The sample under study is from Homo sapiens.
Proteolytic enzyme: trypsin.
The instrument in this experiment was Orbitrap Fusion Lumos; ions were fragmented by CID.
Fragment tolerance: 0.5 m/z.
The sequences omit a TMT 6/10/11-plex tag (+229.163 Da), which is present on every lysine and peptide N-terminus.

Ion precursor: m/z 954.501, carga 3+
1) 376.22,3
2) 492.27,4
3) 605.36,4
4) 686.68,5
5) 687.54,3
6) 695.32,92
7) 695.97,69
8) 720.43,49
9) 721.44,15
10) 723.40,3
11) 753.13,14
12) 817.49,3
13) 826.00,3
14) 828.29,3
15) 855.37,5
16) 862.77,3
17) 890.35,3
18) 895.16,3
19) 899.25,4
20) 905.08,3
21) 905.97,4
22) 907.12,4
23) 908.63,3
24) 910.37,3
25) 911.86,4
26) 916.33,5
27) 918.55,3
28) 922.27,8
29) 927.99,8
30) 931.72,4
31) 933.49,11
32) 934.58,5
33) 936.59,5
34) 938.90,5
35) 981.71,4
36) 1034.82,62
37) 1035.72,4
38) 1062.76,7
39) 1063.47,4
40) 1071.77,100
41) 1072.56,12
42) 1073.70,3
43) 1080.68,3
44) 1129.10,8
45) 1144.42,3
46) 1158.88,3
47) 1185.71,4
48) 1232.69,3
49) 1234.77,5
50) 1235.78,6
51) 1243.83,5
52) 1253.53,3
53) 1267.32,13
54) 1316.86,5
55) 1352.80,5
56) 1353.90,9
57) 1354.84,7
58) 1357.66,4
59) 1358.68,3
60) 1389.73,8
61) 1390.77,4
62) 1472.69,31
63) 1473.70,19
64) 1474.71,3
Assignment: VYIDPFTYEDPNEAVREFAK (confidence 0.99)
Mods: only the fixed ones
Elemental formula: C127[13C]8H199N27[15N]2O39
Monoisotopic mass: 2860.4689 Da
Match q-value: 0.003
Peak identities:
376.22 → y1+
723.40 → y4+
1389.73 → y10+
695.32 → y10++
1071.77 → y16++
1129.10 → y17++
1185.71 → y18++
1267.32 → y19++
492.27 → b2+
605.36 → b3+
720.43 → b4+
1357.66 → b9+
1472.69 → b10+
1243.83 → b19++
933.49 → b14-H2O++
753.13 → y11++ or y17+++
721.44 → b4+ isotope
1358.68 → b9+ isotope
1390.77 → y10+ isotope
1473.70 → b10+ isotope